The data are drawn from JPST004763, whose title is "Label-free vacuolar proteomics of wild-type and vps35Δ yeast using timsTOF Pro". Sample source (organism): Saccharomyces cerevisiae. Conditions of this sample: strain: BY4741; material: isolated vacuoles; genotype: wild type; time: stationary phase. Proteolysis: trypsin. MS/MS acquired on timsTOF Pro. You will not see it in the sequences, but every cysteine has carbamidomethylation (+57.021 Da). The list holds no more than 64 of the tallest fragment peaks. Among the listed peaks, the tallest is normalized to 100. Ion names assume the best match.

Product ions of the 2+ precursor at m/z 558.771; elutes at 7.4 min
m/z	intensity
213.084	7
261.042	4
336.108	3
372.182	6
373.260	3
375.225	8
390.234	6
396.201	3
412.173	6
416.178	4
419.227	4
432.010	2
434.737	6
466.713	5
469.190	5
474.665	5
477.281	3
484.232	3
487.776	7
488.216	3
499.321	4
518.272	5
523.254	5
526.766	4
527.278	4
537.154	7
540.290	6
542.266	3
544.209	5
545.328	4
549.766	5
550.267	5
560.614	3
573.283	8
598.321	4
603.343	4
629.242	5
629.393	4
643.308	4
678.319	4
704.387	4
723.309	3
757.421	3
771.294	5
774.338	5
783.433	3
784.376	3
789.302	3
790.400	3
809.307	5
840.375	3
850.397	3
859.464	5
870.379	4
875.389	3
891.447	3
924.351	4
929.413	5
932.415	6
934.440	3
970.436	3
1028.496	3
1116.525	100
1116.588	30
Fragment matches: {"y3": 375.225, "y8++": 466.713, "y9++": 523.254, "precursor-H2O++": 549.766, "precursor-NH3++": 550.267, "b7-CH4SO": 678.319, "y6": 774.338, "y7": 875.389, "y8": 932.415, "b9": 970.436}
Candidates, best first: {"ALGTHM(ox)DIDK": "fairly confident"}
Mods: oxidation on M6 | Molecular formula: C46H77N13O17S | Intensity explained: 12% | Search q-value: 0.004 | Precursor neutral mass: 1115.527 Da | Residues whose order the peaks leave open: H5-D7, I8-D9